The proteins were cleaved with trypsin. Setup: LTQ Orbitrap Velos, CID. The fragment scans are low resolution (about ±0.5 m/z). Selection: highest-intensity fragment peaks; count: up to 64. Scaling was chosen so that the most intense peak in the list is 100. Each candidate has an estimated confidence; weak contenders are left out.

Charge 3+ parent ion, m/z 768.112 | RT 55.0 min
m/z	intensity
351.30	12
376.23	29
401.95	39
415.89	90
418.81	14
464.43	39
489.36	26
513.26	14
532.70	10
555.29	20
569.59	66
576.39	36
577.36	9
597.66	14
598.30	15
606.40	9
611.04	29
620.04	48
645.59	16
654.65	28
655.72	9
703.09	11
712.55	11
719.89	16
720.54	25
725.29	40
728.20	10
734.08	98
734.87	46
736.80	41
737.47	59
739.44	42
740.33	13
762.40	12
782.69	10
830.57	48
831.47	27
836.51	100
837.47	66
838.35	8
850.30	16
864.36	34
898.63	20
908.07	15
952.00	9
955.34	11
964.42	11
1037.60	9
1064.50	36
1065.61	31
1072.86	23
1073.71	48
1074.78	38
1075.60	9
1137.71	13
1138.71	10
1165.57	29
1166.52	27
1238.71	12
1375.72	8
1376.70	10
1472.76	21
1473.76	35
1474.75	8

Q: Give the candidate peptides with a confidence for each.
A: [+229.1629]-K[+229.1629]NEPPLTC[+125.0477]PYSLK[+229.1629] - firm

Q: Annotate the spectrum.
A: 376.23 is y1, 489.36 is y2, 576.39 is y3, 739.44 is y4, 836.51 is y5, 418.81 is y5(2+), 1064.50 is y6, 532.70 is y6(2+), 1165.57 is y7, 1375.72 is y9, 1472.76 is y10, 736.80 is y10(2+), 351.30 is b2(2+), 830.57 is b3, 415.89 is b3(2+), 464.43 is b4(2+), 513.26 is b5(2+), 1137.71 is b6, 569.59 is b6(2+), 1238.71 is b7, 620.04 is b7(2+), 734.08 is b8(2+), 782.69 is b9(2+), 864.36 is b10(2+), 964.42 is b12(2+), 611.04 is b7-H2O(2+), 898.63 is b11-H2O(2+), 762.40 is precursor-H2O(3+), 577.36 is y3+i, 740.33 is y4+i, 831.47 is b3+i, 837.47 is y5+i, 1065.61 is y6+i, 1138.71 is b6+i, 1166.52 is y7+i

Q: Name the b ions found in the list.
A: b2, b3, b4, b5, b6, b7, b8, b9, b10 and b12.

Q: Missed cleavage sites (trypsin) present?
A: 1 altogether: after K1.

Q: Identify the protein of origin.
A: Translocation protein SEC63 homolog (Sec63, Q8VHE0), residues 288 to 300.

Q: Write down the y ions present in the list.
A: y1, y2, y3, y4, y5, y6, y7, y9 and y10.